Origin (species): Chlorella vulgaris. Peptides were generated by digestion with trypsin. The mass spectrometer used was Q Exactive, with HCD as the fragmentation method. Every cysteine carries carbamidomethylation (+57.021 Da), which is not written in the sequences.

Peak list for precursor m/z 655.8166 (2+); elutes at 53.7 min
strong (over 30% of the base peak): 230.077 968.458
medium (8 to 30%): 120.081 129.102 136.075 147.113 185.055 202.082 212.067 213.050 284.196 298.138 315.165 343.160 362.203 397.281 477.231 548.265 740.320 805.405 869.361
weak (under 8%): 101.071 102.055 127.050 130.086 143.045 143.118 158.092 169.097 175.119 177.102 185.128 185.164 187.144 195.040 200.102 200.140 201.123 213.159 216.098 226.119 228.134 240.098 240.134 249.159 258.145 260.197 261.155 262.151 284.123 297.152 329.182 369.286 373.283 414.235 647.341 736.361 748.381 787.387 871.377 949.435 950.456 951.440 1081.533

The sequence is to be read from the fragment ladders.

Since the precursor at m/z 655.8166 has charge 2+, its neutral mass is 1309.619 Da.

y series read C-terminus first; origin at water plus a proton (19.018):
y1 147.113: +128.095 = K
y2 261.155: +114.042 = N
y3 362.203: +101.048 = T
y4 477.231: +115.028 = D
y5 548.265: +71.034 = A
y6 647.341: +99.076 = V
y7 748.381: +101.040 = T
y8 805.405: +57.024 = G
y9 968.458: +163.053 = Y
MH+ exceeds the last y ion by 342.17, corresponding to a gap that could be R + W

b series, read from the N-terminus, beginning at a proton (1.007):
b2 230.077: +229.070 = a gap that could be D + N
b3 343.160: +113.083 = L/I
b(n) 949.435: +606.275 = an unread stretch
The gap from the last b ion to the whole peptide (MH+, less water) is 343.18, which corresponds to an unread stretch

That gives [229.070 Da]LYGTVADTNK; these steps do not settle the rest. I and L are not distinguished.

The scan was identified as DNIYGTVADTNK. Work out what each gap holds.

The gap of 229.070 is DN, calculated 229.070.
Total: 1309.615 Da calculated, 1309.619 Da from the precursor.

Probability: 99%
Interpreted peaks:
ion	m/z
b2	230.077
y9	968.458
y8	805.405
a3	315.165
y1-H2O	129.102
b3	343.160
immonium Y	136.075
b2-H2O	212.067
y5	548.265
a2	202.082
y1	147.113
y4	477.231
b2-NH3	213.050
y3	362.203
internal GTV-H2O	240.134
y9-H2O	950.456
y2	261.155
y6	647.341
internal TN	216.098
y1-NH3	130.086
y7	748.381
y9-NH3	951.440
y8-H2O	787.387
internal GTV	258.145
b9	949.435
internal NI	228.134
internal NI-CO	200.140
internal TV	201.123
internal GTVA	329.182